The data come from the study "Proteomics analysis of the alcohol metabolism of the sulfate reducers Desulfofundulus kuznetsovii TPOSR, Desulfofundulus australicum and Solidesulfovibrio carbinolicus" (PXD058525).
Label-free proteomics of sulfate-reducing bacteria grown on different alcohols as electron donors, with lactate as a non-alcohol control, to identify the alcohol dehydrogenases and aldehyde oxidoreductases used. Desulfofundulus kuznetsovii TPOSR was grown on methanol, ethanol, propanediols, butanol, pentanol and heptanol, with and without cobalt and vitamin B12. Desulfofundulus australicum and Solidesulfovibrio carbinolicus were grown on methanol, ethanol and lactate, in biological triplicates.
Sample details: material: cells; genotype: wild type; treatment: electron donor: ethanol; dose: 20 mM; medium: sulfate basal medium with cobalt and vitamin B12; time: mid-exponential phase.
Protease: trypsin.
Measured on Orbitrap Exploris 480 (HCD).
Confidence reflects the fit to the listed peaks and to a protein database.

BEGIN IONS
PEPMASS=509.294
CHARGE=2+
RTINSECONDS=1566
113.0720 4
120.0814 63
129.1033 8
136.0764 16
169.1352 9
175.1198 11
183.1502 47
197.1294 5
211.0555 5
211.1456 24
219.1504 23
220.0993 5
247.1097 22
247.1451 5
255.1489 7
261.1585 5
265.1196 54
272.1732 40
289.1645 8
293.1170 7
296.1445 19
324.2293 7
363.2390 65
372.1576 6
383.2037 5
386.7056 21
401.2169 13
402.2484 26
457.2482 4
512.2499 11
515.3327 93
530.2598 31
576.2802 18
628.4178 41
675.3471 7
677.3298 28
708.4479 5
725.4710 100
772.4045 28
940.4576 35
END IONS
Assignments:
175.1198 y(1) +R
289.1645 y(2) +N
402.2484 y(3) +L
515.3327 y(4) +L
628.4178 y(5) +I
725.4710 y(6) +P
363.2390 y(6) 2+
293.1170 b(2) +EY
708.4479 y(6)-NH3
372.1576 b(3)-H2O
265.1196 a(2)
183.1502 internal PI-CO
211.1456 internal PI
324.2293 internal PIL
136.0764 imm(Y)
Assignment: EYPILLNR, 99%
Calculated monoisotopic mass: 1016.5655 Da; Share of listed intensity explained: 55%; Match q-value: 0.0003; Protein: DNA-directed RNA polymerase subunit beta' (rpoC, A0A4P6HIE3); Residues: 425-432; Observed mass: 1016.573 Da; Residues whose order the peaks leave open: E1-Y2